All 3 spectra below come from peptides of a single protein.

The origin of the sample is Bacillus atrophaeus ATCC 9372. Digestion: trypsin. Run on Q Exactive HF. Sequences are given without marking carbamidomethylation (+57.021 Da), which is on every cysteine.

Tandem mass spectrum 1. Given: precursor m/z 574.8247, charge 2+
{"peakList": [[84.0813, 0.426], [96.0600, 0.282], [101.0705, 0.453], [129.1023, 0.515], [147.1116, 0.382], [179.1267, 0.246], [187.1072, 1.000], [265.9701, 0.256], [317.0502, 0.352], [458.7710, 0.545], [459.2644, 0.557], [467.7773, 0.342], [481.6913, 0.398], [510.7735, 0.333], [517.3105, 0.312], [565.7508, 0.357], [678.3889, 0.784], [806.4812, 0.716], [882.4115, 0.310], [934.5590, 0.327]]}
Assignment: DVQKEVFRK 99%
Interpreted peaks: imm(K-NH3) = 84.0813, imm(Q) = 101.0705, y1-H2O = 129.1023, y1 = 147.1116, a2 = 187.1072, y7-H2O 2+ = 458.7710, y7-NH3 2+ = 459.2644, y7 2+ = 467.7773, y8 2+ = 517.3105, y5 = 678.3889, y6 = 806.4812, y7 = 934.5590

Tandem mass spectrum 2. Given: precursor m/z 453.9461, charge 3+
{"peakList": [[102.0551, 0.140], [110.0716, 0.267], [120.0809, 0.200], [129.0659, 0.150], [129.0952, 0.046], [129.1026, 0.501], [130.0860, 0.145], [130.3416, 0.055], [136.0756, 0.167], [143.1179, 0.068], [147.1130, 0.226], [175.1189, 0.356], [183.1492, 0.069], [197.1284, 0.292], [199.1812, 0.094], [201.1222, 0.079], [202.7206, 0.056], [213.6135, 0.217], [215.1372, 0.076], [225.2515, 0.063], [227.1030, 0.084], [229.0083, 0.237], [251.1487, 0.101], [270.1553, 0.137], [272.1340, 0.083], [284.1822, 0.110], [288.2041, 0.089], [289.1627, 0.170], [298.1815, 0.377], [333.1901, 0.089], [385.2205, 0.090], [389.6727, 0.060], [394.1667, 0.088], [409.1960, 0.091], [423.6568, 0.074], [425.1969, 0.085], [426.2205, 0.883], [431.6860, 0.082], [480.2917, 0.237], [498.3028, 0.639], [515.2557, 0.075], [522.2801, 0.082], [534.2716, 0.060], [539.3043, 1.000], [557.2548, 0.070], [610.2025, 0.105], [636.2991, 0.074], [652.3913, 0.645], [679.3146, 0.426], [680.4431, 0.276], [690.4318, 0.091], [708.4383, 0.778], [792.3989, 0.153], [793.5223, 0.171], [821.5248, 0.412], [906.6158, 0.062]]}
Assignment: EVRLPIIIHNR 99%
Interpreted peaks: a1 = 102.0551, imm(H) = 110.0716, y1 = 175.1189, a2 = 201.1222, y3 2+ = 213.6135, int(IH) = 251.1487, y4 2+ = 270.1553, y2-NH3 = 272.1340, y2 = 289.1627, b5 2+ = 298.1815, b3 = 385.2205, y3-NH3 = 409.1960, y3 = 426.2205, b4-H2O = 480.2917, b4 = 498.3028, y4-NH3 = 522.2801, y4 = 539.3043, y5 = 652.3913, a6 = 680.4431, b6-H2O = 690.4318, b6 = 708.4383, b7 = 821.5248

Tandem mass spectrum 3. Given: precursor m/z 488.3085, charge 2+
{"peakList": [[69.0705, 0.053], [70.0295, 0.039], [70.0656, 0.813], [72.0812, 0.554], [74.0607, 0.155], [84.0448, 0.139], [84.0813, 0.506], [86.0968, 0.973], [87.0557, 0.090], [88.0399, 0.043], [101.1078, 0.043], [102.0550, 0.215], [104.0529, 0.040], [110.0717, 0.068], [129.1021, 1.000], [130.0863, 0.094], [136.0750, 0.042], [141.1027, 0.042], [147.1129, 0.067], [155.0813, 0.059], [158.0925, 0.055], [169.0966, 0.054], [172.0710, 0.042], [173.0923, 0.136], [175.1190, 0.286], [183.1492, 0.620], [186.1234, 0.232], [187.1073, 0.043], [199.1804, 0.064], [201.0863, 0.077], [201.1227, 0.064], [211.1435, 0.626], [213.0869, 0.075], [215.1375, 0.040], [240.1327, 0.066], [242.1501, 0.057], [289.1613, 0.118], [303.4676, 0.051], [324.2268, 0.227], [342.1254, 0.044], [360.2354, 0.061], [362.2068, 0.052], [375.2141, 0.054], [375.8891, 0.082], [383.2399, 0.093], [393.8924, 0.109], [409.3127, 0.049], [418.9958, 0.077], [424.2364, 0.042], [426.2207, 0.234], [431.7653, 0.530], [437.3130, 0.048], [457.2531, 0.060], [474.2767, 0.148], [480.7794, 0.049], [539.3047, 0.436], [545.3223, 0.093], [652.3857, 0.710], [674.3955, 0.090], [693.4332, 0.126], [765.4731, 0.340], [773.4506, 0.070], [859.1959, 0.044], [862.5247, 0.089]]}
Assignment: LPIIIHNR 99%
Interpreted peaks: imm(P) = 70.0656, imm(L/I) = 86.0968, imm(N) = 87.0557, imm(H) = 110.0717, y1-NH3 = 158.0925, y1 = 175.1190, a2 = 183.1492, b2 = 211.1435, y2 = 289.1613, b3 = 324.2268, y6 2+ = 383.2399, y3 = 426.2207, y7 2+ = 431.7653, b4 = 437.3130, y4 = 539.3047, y5 = 652.3857, y6 = 765.4731, y7 = 862.5247

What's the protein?
Metal-dependent DNase (BATR1942_18805, A0ABM5M3G0).

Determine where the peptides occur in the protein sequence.
DVQKEVFRK (105-113), EVRLPIIIHNR (120-130), LPIIIHNR (123-130).

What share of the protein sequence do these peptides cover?
Coverage 8% (20/255 residues).